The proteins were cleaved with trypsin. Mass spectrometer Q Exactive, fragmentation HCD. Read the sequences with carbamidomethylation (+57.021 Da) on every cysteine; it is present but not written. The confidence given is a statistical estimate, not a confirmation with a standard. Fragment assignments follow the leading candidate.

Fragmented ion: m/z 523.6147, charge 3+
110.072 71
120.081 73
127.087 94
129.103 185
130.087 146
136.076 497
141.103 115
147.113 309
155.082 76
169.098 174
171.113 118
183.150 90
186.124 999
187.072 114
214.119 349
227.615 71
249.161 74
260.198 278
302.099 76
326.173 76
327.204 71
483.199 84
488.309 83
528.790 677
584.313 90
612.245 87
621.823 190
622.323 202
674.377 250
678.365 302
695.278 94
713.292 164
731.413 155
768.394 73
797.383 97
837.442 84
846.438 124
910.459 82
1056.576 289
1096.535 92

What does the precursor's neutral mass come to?
Neutral mass = 3 × (m/z − 1.00728) = 1567.822 Da.

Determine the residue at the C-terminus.
K (lysine).

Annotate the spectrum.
{"147.113": "y1 +K", "260.198": "y2 +I", "731.413": "y6", "846.438": "y7 +D", "1056.576": "y9 +PI", "528.790": "y9^2+", "621.823": "y11^2+ +GE", "678.365": "y12^2+ +L", "214.119": "b2 +NV", "327.204": "b3 +L", "129.103": "y1-H2O", "130.087": "y1-NH3", "186.124": "a2", "171.113": "internal-LG", "187.072": "internal-GE", "326.173": "internal-PID", "622.323": "y11^2+ isotope"}

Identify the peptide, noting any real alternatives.
NVLGEPIDERGEIK [0.99]

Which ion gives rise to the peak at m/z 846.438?
The peak at m/z 846.438 is the ion y7, which here means the last 7 residues (DERGEIK), charge 1+.

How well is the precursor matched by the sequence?
By calculation the m/z is 523.6141, which means an error of +1.1 ppm.

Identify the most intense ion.
At m/z 186.124: a2, corresponding to the first 2 residues (NV), charge 1+, minus CO.